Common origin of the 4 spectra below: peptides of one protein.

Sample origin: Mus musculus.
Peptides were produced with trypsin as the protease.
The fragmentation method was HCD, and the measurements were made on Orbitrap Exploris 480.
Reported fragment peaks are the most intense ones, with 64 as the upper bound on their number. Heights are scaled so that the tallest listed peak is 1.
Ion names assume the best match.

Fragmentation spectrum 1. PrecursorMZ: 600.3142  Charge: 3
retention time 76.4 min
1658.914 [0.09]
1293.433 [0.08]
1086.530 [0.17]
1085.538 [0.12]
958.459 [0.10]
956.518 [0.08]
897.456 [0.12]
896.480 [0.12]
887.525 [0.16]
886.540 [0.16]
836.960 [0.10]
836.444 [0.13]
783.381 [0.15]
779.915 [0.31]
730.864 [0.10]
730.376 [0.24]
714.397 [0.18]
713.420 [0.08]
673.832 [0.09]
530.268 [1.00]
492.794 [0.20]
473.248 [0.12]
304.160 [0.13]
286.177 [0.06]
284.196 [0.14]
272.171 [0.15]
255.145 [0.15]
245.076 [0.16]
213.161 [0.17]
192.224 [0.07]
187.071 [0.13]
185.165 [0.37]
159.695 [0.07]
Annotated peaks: y(2) 272.171, y(4) 473.248, y(5) 530.268, y(7) 714.397, y(9) 958.459, y(11) 1086.530, b(2) 213.161, b(3) 284.196, b(7) 713.420, b(10) 956.518, b(11) 1085.538, y(2)-NH3 255.145, a(2) 185.165, int AD 187.071, int DE 245.076
Peptide matches:
- LVASTLQGADELAGSNPR (confidence 0.99)

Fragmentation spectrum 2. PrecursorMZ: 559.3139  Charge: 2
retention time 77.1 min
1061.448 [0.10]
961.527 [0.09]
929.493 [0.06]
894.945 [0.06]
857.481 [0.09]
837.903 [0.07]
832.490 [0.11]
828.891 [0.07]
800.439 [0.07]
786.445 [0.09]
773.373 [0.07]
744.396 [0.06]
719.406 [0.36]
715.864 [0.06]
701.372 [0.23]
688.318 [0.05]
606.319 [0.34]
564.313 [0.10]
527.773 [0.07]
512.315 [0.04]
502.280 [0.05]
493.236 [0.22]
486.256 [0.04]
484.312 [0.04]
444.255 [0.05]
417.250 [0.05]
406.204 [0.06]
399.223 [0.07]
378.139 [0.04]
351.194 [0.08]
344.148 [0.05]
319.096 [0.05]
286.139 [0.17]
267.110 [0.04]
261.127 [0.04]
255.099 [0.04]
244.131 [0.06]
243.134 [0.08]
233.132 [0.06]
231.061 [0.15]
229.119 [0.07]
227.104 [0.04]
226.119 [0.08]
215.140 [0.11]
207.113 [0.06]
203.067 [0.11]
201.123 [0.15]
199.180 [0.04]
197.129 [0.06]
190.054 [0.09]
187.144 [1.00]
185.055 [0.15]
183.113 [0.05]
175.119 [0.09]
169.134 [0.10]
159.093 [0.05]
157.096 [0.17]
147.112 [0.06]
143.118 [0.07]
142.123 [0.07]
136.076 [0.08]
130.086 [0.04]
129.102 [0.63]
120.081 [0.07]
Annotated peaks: y(1) 175.119, y(4) 406.204, y(5) 493.236, y(6) 606.319, y(7) 719.406, y(8) 832.490, y(9) 961.527, b(2) 157.096, b(3) 286.139, b(4) 399.223, b(5) 512.315, a(2) 129.102, a(5) 484.312
Peptide matches:
- GVEILLSSSGR (confidence 0.99)

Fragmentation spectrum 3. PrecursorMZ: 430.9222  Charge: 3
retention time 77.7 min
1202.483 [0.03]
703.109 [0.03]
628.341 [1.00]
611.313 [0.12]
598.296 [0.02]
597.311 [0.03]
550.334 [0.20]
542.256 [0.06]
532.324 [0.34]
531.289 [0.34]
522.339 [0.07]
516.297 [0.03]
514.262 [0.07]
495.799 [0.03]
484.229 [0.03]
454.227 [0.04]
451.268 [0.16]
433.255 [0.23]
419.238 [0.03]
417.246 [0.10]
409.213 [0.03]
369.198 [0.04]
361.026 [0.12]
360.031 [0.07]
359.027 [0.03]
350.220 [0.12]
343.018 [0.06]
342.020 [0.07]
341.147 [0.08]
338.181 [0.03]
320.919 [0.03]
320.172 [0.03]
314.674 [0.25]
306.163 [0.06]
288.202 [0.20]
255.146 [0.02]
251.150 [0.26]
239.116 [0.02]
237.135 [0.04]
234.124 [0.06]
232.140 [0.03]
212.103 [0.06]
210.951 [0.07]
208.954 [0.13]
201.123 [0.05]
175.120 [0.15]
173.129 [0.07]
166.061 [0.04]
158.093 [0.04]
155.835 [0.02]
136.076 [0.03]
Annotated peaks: y(1) 175.120, y(2) 288.202, y(3) 417.246, y(4) 531.289, y(5) 628.341, y(5)++ 314.674, b(2) 251.150, b(3) 350.220, b(4) 451.268, b(5) 550.334, y(1)-NH3 158.093, y(4)-NH3 514.262, y(5)-NH3 611.313, y(5)-NH3++ 306.163, b(4)-H2O 433.255, b(5)-H2O 532.324, a(5) 522.339, int VT-CO 173.129, int VT 201.123, int PN 212.103, int HV 237.135, int HVT-H2O 320.172, int HVT 338.181, int PNE 341.147, int LPNE 454.227
Peptide matches:
- LHVTVLPNELR (confidence 0.99)

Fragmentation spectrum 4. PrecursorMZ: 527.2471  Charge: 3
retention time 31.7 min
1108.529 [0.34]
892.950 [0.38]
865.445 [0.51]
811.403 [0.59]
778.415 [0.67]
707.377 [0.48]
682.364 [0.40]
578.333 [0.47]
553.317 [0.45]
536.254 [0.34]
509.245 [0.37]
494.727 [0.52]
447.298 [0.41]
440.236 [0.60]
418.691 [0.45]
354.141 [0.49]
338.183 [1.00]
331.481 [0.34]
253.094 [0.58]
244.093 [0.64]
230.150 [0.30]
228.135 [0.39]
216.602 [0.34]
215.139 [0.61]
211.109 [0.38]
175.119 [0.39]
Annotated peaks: y(4) 447.298, y(5) 578.333, y(6) 707.377, y(7) 778.415, y(8) 865.445, y(10) 1108.529, b(2) 228.135, b(2)-NH3 211.109
Peptide matches:
- LNEDENSAEMATKK (confidence 0.99)

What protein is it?
Sialoadhesin (Siglec1, Q62230).